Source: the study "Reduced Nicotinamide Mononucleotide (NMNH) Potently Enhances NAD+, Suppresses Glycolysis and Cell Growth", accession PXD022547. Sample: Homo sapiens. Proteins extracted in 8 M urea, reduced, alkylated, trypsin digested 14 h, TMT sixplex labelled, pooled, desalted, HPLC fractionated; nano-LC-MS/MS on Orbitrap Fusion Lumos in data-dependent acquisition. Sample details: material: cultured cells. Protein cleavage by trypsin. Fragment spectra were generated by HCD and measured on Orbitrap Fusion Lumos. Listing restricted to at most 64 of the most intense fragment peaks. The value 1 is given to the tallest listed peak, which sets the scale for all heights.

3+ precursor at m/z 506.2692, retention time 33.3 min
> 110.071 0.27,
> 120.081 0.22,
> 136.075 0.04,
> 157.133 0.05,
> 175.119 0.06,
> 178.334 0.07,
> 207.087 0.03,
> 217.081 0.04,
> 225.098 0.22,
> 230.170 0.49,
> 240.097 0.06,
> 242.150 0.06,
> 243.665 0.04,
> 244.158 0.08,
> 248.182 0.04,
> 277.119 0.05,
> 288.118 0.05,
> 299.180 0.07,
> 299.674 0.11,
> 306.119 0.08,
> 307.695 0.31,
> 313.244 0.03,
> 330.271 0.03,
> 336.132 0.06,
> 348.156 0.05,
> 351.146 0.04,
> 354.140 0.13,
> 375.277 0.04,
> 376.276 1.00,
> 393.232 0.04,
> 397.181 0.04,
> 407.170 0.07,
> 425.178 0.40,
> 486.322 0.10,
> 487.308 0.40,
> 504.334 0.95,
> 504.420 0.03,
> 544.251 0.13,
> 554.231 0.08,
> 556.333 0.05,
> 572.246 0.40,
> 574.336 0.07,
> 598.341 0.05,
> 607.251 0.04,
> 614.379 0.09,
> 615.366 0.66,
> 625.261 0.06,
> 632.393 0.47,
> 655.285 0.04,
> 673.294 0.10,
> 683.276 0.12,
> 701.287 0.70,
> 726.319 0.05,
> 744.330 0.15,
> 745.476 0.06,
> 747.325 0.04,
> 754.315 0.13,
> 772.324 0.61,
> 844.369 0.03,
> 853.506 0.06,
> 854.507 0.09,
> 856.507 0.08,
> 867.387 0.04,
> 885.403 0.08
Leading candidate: HSEAFEALQQK[TMT6plex]
Confidence in the match: 0.99
Calculated monoisotopic mass: 1515.7884 Da | Explained intensity: 82% | Bonds covered: 9 of 10 | Source protein: Cytoskeleton-associated protein 4 (CKAP4, Q07065) | Position in protein: 395-405 | Organism: Homo sapiens | Residues the ladder does not order: H1-S2
Fragment assignments:
> 110.071 0.27 Imm-H,
> 120.081 0.22 Imm-F,
> 136.075 0.04 unassigned,
> 157.133 0.05 unassigned,
> 175.119 0.06 unassigned,
> 178.334 0.07 unassigned,
> 207.087 0.03 b2-18,
> 217.081 0.04 internal SE,
> 225.098 0.22 b2,
> 230.170 0.49 whole tag,
> 240.097 0.06 unassigned,
> 242.150 0.06 internal LQ,
> 243.665 0.04 unassigned,
> 244.158 0.08 y2-17^2+,
> 248.182 0.04 unassigned,
> 277.119 0.05 internal FE,
> 288.118 0.05 internal SEA,
> 299.180 0.07 unassigned,
> 299.674 0.11 unassigned,
> 306.119 0.08 unassigned,
> 307.695 0.31 unassigned,
> 313.244 0.03 unassigned,
> 330.271 0.03 unassigned,
> 336.132 0.06 b3-18,
> 348.156 0.05 internal EAF,
> 351.146 0.04 b6^2+,
> 354.140 0.13 b3,
> 375.277 0.04 unassigned,
> 376.276 1.00 y1,
> 393.232 0.04 unassigned,
> 397.181 0.04 a4,
> 407.170 0.07 b4-18,
> 425.178 0.40 b4,
> 486.322 0.10 y2-18,
> 487.308 0.40 y2-17,
> 504.334 0.95 y2,
> 504.420 0.03 unassigned,
> 544.251 0.13 a5,
> 554.231 0.08 b5-18,
> 556.333 0.05 unassigned,
> 572.246 0.40 b5,
> 574.336 0.07 unassigned,
> 598.341 0.05 unassigned,
> 607.251 0.04 unassigned,
> 614.379 0.09 y3-18,
> 615.366 0.66 y3-17,
> 625.261 0.06 unassigned,
> 632.393 0.47 y3,
> 655.285 0.04 unassigned,
> 673.294 0.10 a6,
> 683.276 0.12 b6-18,
> 701.287 0.70 b6,
> 726.319 0.05 unassigned,
> 744.330 0.15 a7,
> 745.476 0.06 y4,
> 747.325 0.04 unassigned,
> 754.315 0.13 b7-18,
> 772.324 0.61 b7,
> 844.369 0.03 unassigned,
> 853.506 0.06 unassigned,
> 854.507 0.09 unassigned,
> 856.507 0.08 unassigned,
> 867.387 0.04 unassigned,
> 885.403 0.08 b8